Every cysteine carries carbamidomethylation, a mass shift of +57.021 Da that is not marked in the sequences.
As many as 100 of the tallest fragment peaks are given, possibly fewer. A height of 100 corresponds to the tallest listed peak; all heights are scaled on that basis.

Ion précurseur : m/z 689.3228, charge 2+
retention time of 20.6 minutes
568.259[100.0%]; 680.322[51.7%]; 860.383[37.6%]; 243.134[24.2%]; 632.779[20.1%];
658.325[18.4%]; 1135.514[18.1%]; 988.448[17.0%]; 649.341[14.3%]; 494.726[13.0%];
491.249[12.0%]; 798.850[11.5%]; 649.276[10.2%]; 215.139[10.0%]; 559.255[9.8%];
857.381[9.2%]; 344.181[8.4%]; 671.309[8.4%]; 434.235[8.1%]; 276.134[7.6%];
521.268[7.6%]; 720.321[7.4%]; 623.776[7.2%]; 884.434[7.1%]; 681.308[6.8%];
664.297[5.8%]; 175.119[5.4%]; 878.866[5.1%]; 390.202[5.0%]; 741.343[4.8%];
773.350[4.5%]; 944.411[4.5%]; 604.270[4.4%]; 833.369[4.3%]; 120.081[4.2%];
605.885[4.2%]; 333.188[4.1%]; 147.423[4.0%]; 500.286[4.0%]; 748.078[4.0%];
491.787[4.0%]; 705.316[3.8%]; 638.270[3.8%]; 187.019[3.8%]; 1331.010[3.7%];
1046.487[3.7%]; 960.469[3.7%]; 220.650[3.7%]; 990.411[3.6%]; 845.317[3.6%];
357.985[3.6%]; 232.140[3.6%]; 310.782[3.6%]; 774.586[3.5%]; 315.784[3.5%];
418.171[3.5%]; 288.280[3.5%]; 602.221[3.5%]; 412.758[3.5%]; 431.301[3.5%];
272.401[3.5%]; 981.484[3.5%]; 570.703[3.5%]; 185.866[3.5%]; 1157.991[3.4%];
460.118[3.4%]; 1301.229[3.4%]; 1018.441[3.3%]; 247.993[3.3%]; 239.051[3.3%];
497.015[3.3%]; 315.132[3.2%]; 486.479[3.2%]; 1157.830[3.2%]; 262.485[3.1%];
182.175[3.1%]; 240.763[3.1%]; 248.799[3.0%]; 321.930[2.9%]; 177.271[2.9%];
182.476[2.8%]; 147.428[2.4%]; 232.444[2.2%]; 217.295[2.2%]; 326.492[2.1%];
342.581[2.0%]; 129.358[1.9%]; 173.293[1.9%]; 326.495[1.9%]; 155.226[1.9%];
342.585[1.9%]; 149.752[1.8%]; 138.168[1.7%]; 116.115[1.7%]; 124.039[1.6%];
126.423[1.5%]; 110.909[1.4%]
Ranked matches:
* LEFQSDHSTTGR (99%)
Error: -0.7 ppm
Matched peaks: imm(F) = 120.081; y1 = 175.119; a2 = 215.139; y2 = 232.140; b2 = 243.134; int(FQ) = 276.134; y3 = 333.188; b3 = 390.202; y4 = 434.235; y9++ = 494.726; y5 = 521.268; y10-H2O++ = 559.255; y10++ = 568.259; y11-H2O++ = 623.776; y11++ = 632.779; y6 = 658.325; precursor-H2O++ = 680.322; b6 = 720.321; y7 = 773.350; b7 = 857.381; y8 = 860.383; b8 = 944.411; y9 = 988.448; y10 = 1135.514

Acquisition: Sample conditions: run type: standard. Fragmented using HCD. Source: synthetic peptides.